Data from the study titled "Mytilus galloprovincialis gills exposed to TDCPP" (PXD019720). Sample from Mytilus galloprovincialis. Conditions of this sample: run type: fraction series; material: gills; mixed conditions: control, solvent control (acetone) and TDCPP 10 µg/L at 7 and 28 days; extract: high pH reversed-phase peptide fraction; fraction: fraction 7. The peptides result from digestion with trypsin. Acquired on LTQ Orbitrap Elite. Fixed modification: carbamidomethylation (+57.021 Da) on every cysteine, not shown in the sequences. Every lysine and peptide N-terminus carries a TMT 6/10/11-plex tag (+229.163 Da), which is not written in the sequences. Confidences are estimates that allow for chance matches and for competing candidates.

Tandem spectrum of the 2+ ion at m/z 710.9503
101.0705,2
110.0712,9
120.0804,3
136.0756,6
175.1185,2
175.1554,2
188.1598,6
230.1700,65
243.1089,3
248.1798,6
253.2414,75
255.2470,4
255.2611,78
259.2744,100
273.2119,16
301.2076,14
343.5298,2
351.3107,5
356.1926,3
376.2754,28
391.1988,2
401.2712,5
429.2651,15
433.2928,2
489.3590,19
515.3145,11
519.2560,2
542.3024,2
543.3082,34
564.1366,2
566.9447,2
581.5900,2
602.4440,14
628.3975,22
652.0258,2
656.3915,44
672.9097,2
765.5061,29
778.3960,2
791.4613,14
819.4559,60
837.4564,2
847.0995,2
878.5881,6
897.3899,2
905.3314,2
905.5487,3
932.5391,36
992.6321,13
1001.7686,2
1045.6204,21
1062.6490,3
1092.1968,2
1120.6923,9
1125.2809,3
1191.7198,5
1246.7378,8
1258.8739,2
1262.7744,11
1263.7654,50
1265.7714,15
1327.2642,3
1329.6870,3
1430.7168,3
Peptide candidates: {"AQNLYILK": "99%"}
Mods: only the fixed ones
Elemental formula: C61[13C]8H115N13[15N]2O16
Precursor mass error: +0.4 ppm
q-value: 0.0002
Protein match: Protocadherin Fat 4 (MGAL_10B040811, A0A8B6CNR6)
Protein positions: 1401-1408
Taxon: Mytilus galloprovincialis
Neutral mass: 1419.886 Da
Stretches of unproven order: none
Labelled peaks:
376.2754 y1
489.3590 y2
602.4440 y3
765.5061 y4
878.5881 y5
992.6321 y6
1120.6923 y7
301.2076 b1
429.2651 b2
543.3082 b3
656.3915 b4
819.4559 b5
932.5391 b6
1045.6204 b7
273.2119 a1
401.2712 a2
515.3145 a3
628.3975 a4
791.4613 a5
243.1089 internal-QN
356.1926 internal-QNL
391.1988 internal-NLY
519.2560 internal-QNLY
101.0705 imm(Q)
136.0756 imm(Y)
230.1700 cleaved tag